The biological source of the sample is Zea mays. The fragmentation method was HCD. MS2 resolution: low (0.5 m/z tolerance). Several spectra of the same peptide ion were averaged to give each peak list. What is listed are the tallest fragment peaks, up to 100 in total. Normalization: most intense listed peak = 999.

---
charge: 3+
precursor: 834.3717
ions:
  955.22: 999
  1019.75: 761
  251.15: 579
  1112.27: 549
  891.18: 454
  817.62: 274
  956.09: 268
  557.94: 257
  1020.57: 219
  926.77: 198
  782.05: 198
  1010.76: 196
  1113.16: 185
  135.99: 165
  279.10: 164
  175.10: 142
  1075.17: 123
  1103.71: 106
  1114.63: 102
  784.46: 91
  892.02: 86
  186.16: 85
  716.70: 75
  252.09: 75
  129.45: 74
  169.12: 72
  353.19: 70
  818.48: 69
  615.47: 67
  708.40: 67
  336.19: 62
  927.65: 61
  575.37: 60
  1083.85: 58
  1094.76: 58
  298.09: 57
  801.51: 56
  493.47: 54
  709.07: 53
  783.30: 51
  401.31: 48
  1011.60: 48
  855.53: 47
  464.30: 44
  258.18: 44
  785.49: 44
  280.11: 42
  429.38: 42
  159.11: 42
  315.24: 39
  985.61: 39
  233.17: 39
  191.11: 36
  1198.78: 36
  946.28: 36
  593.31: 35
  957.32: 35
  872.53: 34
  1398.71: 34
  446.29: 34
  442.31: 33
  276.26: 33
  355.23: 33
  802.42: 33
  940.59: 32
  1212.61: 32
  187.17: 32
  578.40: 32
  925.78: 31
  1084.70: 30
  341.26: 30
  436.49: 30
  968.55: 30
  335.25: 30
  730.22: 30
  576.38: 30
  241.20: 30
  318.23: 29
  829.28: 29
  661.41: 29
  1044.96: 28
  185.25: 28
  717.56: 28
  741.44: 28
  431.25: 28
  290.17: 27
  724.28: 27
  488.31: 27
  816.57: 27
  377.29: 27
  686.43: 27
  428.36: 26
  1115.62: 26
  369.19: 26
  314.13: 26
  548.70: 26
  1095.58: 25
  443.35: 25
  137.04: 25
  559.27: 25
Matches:
1. DYGQEGAFAFWDELAPEERDR	very high
Modifications: none | Formula: C111H153N29O38 | Calculated monoisotopic mass: 2500.0931 Da | Intensity explained: 63% | Backbone bonds with an ion: 18 of 20 | Stretches of unproven order: D1-Y2, P16-E17
Matched peaks: 955.22 -> y16^2, 1019.75 -> y17^2, 251.15 -> a2, 1112.27 -> y19^2, 891.18 -> y14^2, 817.62 -> y13^2, 557.94 -> y9^2, 926.77 -> y15^2, 782.05 -> y12^2, 1010.76 -> y17-H2O^2, 135.99 -> imm(Y), 279.10 -> b2, 175.10 -> y1, 1114.63 -> y9, 784.46 -> y6-NH3, 615.47 -> y10^2, 708.40 -> y11^2, 336.19 -> b3, 575.37 -> y4, 801.51 -> y6, 464.30 -> b4, 785.49 -> y6-NH3 isotope, 159.11 -> imm(W), 985.61 -> y8, 593.31 -> b5, 872.53 -> y7, 446.29 -> y3, 802.42 -> y6 isotope, 576.38 -> y4 isotope, 290.17 -> y2, 1115.62 -> y9 isotope